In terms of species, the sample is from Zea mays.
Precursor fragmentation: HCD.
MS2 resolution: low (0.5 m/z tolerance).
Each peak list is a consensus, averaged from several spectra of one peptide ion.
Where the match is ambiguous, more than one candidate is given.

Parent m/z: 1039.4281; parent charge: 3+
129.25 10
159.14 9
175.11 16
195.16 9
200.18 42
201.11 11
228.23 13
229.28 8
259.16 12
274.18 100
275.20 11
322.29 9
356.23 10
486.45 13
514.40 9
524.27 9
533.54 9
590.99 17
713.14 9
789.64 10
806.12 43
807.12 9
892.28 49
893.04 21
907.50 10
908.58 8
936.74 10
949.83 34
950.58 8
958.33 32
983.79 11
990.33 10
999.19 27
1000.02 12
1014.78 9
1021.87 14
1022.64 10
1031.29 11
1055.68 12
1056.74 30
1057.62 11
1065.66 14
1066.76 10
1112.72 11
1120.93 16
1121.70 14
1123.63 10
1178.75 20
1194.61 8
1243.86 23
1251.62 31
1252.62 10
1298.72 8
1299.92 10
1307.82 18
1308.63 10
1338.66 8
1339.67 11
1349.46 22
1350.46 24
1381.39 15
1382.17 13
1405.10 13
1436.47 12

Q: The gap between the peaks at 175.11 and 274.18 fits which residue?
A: Gap: 99.07 | Match: valine (V) | Residue mass: 99.07

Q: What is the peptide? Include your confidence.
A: NIQM(+15.99)EEDEDVDGDWEDDFEFRPDVR
Confidence: near certain, 99%
Lower-ranked matches: nothing close

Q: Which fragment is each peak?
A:
159.14 → imm W
175.11 → y1
195.16 → y3^2+
200.18 → a2
228.23 → b2
274.18 → y2
356.23 → b3
486.45 → y4
533.54 → y8^2+
590.99 → y9^2+
713.14 → y11^2+
789.64 → y6
806.12 → y12^2+
892.28 → y14^2+
949.83 → y15^2+
999.19 → y16^2+
1056.74 → y17^2+
1065.66 → y8
1066.76 → y8 M+1
1120.93 → y18^2+
1178.75 → y19^2+
1298.72 → y21-18^2+
1381.39 → y22^2+